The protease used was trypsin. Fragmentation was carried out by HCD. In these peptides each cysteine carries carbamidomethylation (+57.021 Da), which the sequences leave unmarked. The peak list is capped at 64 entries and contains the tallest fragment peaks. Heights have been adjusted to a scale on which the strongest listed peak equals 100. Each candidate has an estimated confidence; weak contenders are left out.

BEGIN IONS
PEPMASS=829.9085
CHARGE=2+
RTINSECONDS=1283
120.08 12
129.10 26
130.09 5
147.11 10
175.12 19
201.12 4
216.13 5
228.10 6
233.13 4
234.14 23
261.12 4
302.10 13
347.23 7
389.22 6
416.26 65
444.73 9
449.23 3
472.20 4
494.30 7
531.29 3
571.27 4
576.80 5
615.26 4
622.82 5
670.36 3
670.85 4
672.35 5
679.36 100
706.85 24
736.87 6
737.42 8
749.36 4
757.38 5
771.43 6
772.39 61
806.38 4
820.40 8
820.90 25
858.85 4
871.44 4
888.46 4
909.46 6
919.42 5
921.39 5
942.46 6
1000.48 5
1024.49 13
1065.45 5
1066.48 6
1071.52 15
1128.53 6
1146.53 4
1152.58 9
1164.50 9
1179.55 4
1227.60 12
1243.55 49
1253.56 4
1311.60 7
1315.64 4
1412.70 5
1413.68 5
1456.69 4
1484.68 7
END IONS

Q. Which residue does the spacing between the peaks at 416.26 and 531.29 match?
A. The interval measures 115.03 and matches aspartate (D), residue mass 115.03.

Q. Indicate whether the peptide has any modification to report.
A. No, nothing to report.

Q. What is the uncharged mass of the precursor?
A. It is 1657.802 Da, since (m/z − 1.00728) × 2 gives that value.

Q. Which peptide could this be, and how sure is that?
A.
1) DADIGVAESNRDAGIR - 0.99

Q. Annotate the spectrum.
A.
  679.36 y_13++
  416.26 y_4
  772.39 y_15++
  1243.55 b_12
  820.90 precursor-H2O++
  175.12 y_1
  1071.52 y_10-NH3
  302.10 b_3
  1227.60 y_12-NH3
  444.73 y_8++
  1128.53 b_11
  736.87 y_14++
  1000.48 y_9-NH3
  622.82 y_12++
  871.44 y_8-NH3
  571.27 b_6
  670.85 y_13-NH3++
  888.46 y_8
  472.20 b_5
  531.29 y_5
  670.36 y_6-NH3

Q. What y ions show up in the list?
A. y1, y4, y5, y8, y12, y13, y14 and y15.